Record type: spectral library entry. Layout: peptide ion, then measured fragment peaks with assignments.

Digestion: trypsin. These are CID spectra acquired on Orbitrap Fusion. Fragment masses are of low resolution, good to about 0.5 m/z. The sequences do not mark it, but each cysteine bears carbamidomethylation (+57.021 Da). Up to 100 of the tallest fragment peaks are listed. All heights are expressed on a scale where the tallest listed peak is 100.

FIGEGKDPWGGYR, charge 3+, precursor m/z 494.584
218.2(1%)
233.3(17%) a2
234.3(2%)
261.1(8%) b2
262.2(2%)
345.5(1%)
368.1(3%)
387.3(1%)
431.1(1%)
438.3(27%)
439.3(1%)
443.2(1%)
444.5(1%)
447.2(1%)
448.0(1%)
450.3(1%)
452.3(4%) y4
453.4(1%) y4 isotope
458.9(3%)
460.1(1%)
461.6(1%)
463.5(3%)
464.8(2%)
467.6(1%)
471.7(2%)
472.9(1%)
476.6(11%)
477.2(2%)
478.6(2%)
479.4(2%)
482.4(1%)
483.1(2%)
485.1(16%)
485.9(21%)
487.3(1%)
515.9(3%) b9^2+
518.4(4%) y9^2+
519.4(1%)
541.5(1%)
542.3(1%)
544.3(2%) b10^2+
550.4(1%)
558.4(1%)
566.9(1%)
574.3(3%)
583.2(2%)
584.5(2%)
589.0(1%)
592.4(2%)
611.5(100%) y11^2+
612.5(10%)
623.9(2%)
628.1(1%)
632.7(5%)
633.3(2%)
653.3(1%)
668.0(2%) y12^2+
672.7(2%)
677.5(2%)
679.4(1%)
721.4(1%)
778.5(4%)
875.5(1%)
Confidence: 99%

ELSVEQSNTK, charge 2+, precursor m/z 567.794
215.2(15%) a2
226.1(3%)
227.1(3%)
243.3(3%) b2
248.1(9%) y2
301.5(11%)
312.2(17%) b3-18
316.3(4%)
345.6(5%)
362.3(6%) y3
365.1(13%)
383.3(22%)
384.2(3%)
392.3(5%)
393.2(35%)
394.3(7%)
403.6(5%)
409.1(3%)
411.2(43%) b4-18
412.3(3%) b4-18 isotope
425.0(3%)
429.2(6%)
437.0(3%)
437.9(8%)
443.0(4%)
445.5(4%)
446.8(30%) y8^2+
449.3(57%) y4
450.3(4%) y4 isotope
451.6(5%)
465.4(3%)
474.2(4%)
477.2(3%)
485.1(3%)
490.4(3%)
503.3(3%)
507.5(6%)
508.1(4%)
511.6(4%)
512.4(4%)
515.5(10%)
516.4(7%)
517.3(6%)
518.4(3%)
521.9(9%)
525.5(4%)
529.9(7%)
530.8(21%)
531.4(12%)
532.2(10%)
533.7(5%)
534.4(3%)
535.1(4%)
536.4(4%)
540.3(29%) b5-18
541.5(13%) b5-18 isotope
542.4(4%)
546.2(8%)
548.3(8%)
549.9(85%)
551.0(26%)
551.8(3%)
555.6(10%)
556.3(5%)
557.5(4%)
559.0(73%) p-18^2+
560.0(25%)
561.1(11%)
577.3(39%) y5
578.3(7%) y5 isotope
593.4(3%)
602.3(14%)
631.3(5%)
642.2(3%)
655.6(3%)
665.4(4%)
668.4(8%) b6-18
669.3(4%)
670.2(3%)
688.5(8%)
689.3(12%)
690.2(5%)
706.4(100%) y6
707.3(36%) y6 isotope
722.1(4%)
755.4(6%) b7-18
756.6(3%) b7-18 isotope
768.5(3%)
777.3(13%)
785.6(9%)
786.6(7%)
805.4(18%) y7
806.4(12%) y7 isotope
851.4(4%)
885.5(8%)
892.5(49%) y8
893.6(13%) y8 isotope
922.3(4%)
962.5(3%)
970.5(6%) b9-18
Confidence: 99%

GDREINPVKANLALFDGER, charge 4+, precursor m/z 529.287
216.9(2%)
249.1(2%)
312.2(19%) b3-17 or y5^2+
313.0(5%)
343.1(3%)
361.2(22%) y3
362.2(8%)
368.8(19%) y6^2+
369.8(3%)
397.8(2%)
414.6(2%)
416.7(4%)
417.6(3%)
422.2(2%)
427.3(4%)
430.6(3%)
436.8(8%)
441.3(5%)
451.3(10%)
452.0(3%)
454.6(8%)
455.4(2%)
458.2(3%)
460.5(53%) b13^3+
461.3(10%)
465.3(3%)
466.1(3%)
475.4(2%)
476.2(35%) y4
477.2(13%) y4 isotope
478.1(4%)
485.8(3%)
488.5(2%)
489.1(3%)
489.9(3%)
492.6(6%)
493.7(3%)
494.7(2%)
498.3(63%) b14^3+
499.4(3%)
503.0(3%)
504.3(2%)
507.7(2%)
509.1(5%)
510.9(3%)
512.0(8%)
513.1(4%)
514.0(4%)
515.2(4%)
516.4(5%)
517.5(4%)
518.3(5%)
519.9(10%)
520.7(8%)
521.4(4%)
522.2(2%)
546.9(4%)
547.9(3%)
571.3(2%) b5
579.4(10%)
580.3(2%)
582.4(3%)
585.6(6%)
586.2(3%)
596.7(3%)
605.3(2%)
611.4(3%)
622.2(2%)
623.3(55%) y5
624.3(22%) y5 isotope
625.4(5%)
629.9(2%)
634.0(2%)
639.5(2%)
652.6(2%)
654.6(34%) b12^2+
655.4(8%)
668.2(2%)
673.3(2%)
681.1(4%)
682.0(3%)
685.3(6%) b6
686.3(3%) b6 isotope
688.9(4%)
690.2(100%) b13^2+
691.3(2%)
694.1(6%)
695.0(7%)
697.5(10%)
698.3(2%)
715.6(5%)
716.5(2%)
736.4(35%) y6
737.5(16%) y6 isotope
738.5(5%)
746.6(67%) b14^2+
747.5(14%)
748.4(2%)
807.5(3%) y7
881.5(3%) b8
Confidence: 99%

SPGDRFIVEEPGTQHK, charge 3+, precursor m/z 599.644
229.2(6%)
322.2(8%)
325.2(10%)
326.3(5%)
334.3(41%) y6^2+
358.2(5%)
373.2(8%)
387.3(9%) b7^2+
389.8(25%)
390.7(4%)
398.7(6%) y7^2+
414.1(5%)
423.0(11%)
427.8(7%)
436.9(14%) b8^2+
445.3(5%)
454.1(13%)
457.7(7%)
463.2(5%) y8^2+
485.3(9%) a5
487.0(6%)
492.5(5%)
501.2(12%) b9^2+
501.9(15%)
504.3(6%)
506.3(4%)
513.4(9%)
514.4(7%)
515.5(5%)
516.5(4%)
521.5(8%)
523.1(6%)
524.8(4%)
528.6(4%)
532.2(5%)
535.1(9%)
537.4(5%)
539.1(6%)
543.3(8%)
546.8(4%)
547.5(4%)
548.2(5%)
552.0(24%)
557.0(16%) b10-18^2+
558.6(5%)
562.6(6%)
564.7(28%)
566.0(66%) b10^2+
566.8(13%)
568.4(43%)
570.5(14%) y5
571.5(14%)
572.4(12%)
573.7(14%)
577.9(4%)
579.0(5%)
580.0(5%)
581.7(13%)
582.4(13%)
583.5(16%)
585.3(5%)
588.0(14%)
588.9(5%)
590.5(20%)
591.3(19%)
627.7(4%)
649.3(7%) y6-18
667.4(100%) y6
668.3(41%) y6 isotope
669.4(14%)
685.7(4%)
739.0(4%)
759.6(9%)
770.0(4%)
771.2(9%)
773.4(23%) b7
774.5(12%) b7 isotope
776.6(6%)
777.4(5%)
778.4(5%)
779.4(5%) y7-17
783.6(5%)
785.4(4%)
796.4(12%) y7
797.7(10%)
807.2(19%) y14^2+
808.2(5%)
820.5(5%)
826.2(9%) b15^2+
845.9(6%)
872.5(15%) b8
873.4(12%)
874.4(5%)
925.5(14%) y8
926.6(9%) y8 isotope
1001.5(8%) b9
1002.5(7%)
1024.5(5%) y9
1130.6(18%) b10
1131.6(18%)
Confidence: 99%

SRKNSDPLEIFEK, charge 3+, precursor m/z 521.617
227.2(2%)
233.1(6%)
243.4(2%)
244.2(2%)
261.0(9%)
281.1(3%)
282.1(3%)
283.1(5%)
284.0(2%)
287.5(2%)
300.0(3%)
301.0(2%)
303.5(2%)
304.3(3%)
308.8(4%)
313.2(4%)
318.4(3%)
321.6(2%)
327.3(9%)
335.8(24%) b6-18^2+
344.8(100%) b6^2+
361.2(3%)
366.8(2%)
372.4(2%)
374.2(18%)
393.2(4%)
408.2(2%)
414.3(3%)
423.2(6%) y3
426.9(2%)
429.3(9%) y7-18^2+
431.2(4%)
432.3(4%)
435.7(3%)
438.4(43%) y7^2+
439.3(2%)
440.9(3%)
449.9(12%) b8^2+
451.2(2%)
468.0(3%)
481.6(3%)
483.8(4%)
486.5(4%)
487.4(12%)
490.4(5%)
495.4(3%)
496.4(3%)
500.4(6%)
501.5(2%)
503.3(3%)
504.4(5%)
505.1(14%)
506.0(7%)
506.8(2%)
510.2(8%)
511.4(5%)
512.7(4%)
513.4(6%)
514.5(6%)
531.3(3%)
536.3(8%) y4
544.4(2%)
555.3(2%)
557.3(27%)
558.4(2%)
571.1(5%)
587.8(2%)
591.3(2%)
597.0(2%)
601.3(2%)
612.3(3%)
615.4(5%)
617.5(2%)
621.4(2%)
630.4(5%)
644.6(4%)
665.4(14%) y5
666.3(5%) y5 isotope
668.3(2%)
670.4(27%) b6-18
671.4(3%) b6-18 isotope
676.6(2%)
683.5(3%)
685.5(5%)
688.4(25%) b6
689.4(8%) b6 isotope
690.4(2%)
701.2(2%)
709.0(7%)
716.3(3%)
717.5(2%)
732.4(3%)
778.4(4%) y6
783.5(21%)
788.5(2%)
815.4(2%)
840.4(2%)
875.5(54%) y7
876.5(25%) y7 isotope
877.5(3%)
Confidence: 99%

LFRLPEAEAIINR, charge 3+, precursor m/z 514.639
199.1(5%)
201.1(6%)
258.4(11%) y4^2+
272.0(10%)
289.1(19%) y2
293.8(7%)
298.2(5%)
358.3(6%) y6^2+
363.5(4%)
372.2(4%)
377.3(8%)
378.6(12%)
385.3(9%)
386.3(27%)
387.3(12%)
393.9(8%) y7^2+
400.1(6%)
402.3(100%) y3
403.2(33%) y3 isotope
405.4(5%)
414.7(21%)
419.4(5%)
420.2(5%)
422.1(6%)
428.6(12%)
429.2(9%)
430.2(13%)
431.2(6%)
432.2(5%)
434.0(21%)
434.9(4%)
440.8(5%)
442.5(54%)
443.4(11%)
457.9(23%)
458.7(7%)
465.2(9%)
469.9(8%) b8-18^2+
471.3(5%)
479.0(69%) b8^2+
480.0(10%)
481.3(4%)
482.5(5%)
485.5(6%)
489.2(5%)
490.2(8%)
495.6(5%)
496.5(5%)
497.2(13%)
498.5(30%)
499.4(27%)
500.5(29%)
501.4(7%)
502.3(7%)
503.2(6%)
503.9(6%)
505.1(7%)
506.1(19%)
507.0(9%)
530.4(5%) b4
535.1(5%)
545.3(27%)
546.3(15%)
547.4(5%)
549.0(7%)
550.1(10%)
556.8(19%)
557.5(8%)
559.0(6%)
569.4(6%) y5-17
571.2(77%) b10^2+
572.1(6%)
586.4(47%) y5
587.4(20%) y5 isotope
588.3(5%)
627.7(14%) b11^2+
634.4(6%)
641.5(11%) y11^2+
658.4(49%)
659.4(34%)
660.3(13%)
672.5(28%)
684.6(5%) b12^2+
699.2(6%)
715.5(17%) y6
716.2(7%)
756.5(11%) b6
757.4(5%) b6 isotope
770.4(10%)
771.5(18%)
772.4(8%)
802.4(5%)
810.4(5%)
827.5(7%) b7
828.6(8%)
837.3(6%)
880.4(4%)
956.5(5%) b8
1027.6(13%) b9
1028.6(11%)
Confidence: 95%